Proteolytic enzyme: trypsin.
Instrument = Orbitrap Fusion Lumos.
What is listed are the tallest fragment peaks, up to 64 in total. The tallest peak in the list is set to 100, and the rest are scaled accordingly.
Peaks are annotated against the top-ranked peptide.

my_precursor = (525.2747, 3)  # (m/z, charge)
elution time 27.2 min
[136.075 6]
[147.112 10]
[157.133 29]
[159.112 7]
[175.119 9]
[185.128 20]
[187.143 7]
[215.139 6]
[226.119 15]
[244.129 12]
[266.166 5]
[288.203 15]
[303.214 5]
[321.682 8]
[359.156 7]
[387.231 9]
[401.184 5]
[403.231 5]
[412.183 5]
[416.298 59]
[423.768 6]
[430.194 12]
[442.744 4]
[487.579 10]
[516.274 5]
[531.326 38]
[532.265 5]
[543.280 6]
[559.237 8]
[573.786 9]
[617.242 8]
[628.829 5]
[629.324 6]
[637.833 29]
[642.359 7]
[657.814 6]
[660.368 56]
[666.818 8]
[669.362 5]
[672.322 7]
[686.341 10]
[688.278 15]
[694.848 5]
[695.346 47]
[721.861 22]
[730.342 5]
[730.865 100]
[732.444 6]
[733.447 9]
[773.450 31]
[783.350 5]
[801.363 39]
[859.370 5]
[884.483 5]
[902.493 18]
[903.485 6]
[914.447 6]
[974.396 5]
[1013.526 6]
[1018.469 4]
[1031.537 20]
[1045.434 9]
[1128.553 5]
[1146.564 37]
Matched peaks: 801.363 b8, 1146.564 y10, 773.450 y7, 1031.537 y9, 902.493 y8, 175.119 y1, 387.231 y7++, 573.786 y10++, 672.322 b7, 1013.526 y9-H2O, 543.280 b6, 884.483 y8-H2O, 783.350 b8-H2O, 516.274 y9++, 1128.553 y10-H2O, 442.744 y8-H2O++
Candidate: SIGGLDEEVSIDLAR, probability 0.80
Precursor neutral mass: 1572.802 Da